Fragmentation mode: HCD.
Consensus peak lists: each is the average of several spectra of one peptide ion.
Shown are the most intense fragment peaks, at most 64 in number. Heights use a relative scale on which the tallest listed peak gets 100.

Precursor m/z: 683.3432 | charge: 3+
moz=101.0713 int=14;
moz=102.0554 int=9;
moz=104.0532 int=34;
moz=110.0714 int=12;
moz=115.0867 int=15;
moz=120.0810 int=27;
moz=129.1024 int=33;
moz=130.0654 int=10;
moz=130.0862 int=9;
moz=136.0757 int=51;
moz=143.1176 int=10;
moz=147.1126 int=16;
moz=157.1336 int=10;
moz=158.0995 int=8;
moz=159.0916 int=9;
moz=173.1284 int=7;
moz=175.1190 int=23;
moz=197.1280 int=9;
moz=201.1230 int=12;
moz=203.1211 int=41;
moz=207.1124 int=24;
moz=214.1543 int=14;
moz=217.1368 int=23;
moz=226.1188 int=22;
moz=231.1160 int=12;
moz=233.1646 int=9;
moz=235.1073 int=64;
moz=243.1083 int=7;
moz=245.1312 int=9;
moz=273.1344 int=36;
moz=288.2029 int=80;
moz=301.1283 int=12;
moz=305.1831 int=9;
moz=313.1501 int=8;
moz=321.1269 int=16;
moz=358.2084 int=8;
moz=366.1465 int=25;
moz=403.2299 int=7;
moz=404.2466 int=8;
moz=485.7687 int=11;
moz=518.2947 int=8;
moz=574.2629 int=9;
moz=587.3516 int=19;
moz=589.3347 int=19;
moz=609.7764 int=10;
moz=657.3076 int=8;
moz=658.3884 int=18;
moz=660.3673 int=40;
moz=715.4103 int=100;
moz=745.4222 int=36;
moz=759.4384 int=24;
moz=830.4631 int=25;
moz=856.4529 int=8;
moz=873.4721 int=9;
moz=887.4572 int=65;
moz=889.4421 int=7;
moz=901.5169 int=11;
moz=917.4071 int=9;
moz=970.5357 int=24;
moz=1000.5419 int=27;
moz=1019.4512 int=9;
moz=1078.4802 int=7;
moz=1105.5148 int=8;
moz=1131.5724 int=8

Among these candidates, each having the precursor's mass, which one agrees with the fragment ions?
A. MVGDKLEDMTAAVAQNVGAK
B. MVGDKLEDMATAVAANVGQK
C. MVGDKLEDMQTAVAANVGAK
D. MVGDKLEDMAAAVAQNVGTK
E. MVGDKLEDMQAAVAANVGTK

Choose E, MVGDKLEDMQAAVAANVGTK.

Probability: 0.99
Fragment ions: Q immonium at 101.0713, E immonium at 102.0554, M immonium at 104.0532, y1-H2O at 129.1024, y1-NH3 at 130.0862, y1 at 147.1126, a2 at 203.1211, b2 at 231.1160, y3 at 305.1831, y4 at 404.2466, y5 at 518.2947, b10++ at 574.2629, y6 at 589.3347, b11++ at 609.7764, y7 at 660.3673, y8 at 759.4384, y9 at 830.4631, y10 at 901.5169, b9 at 1019.4512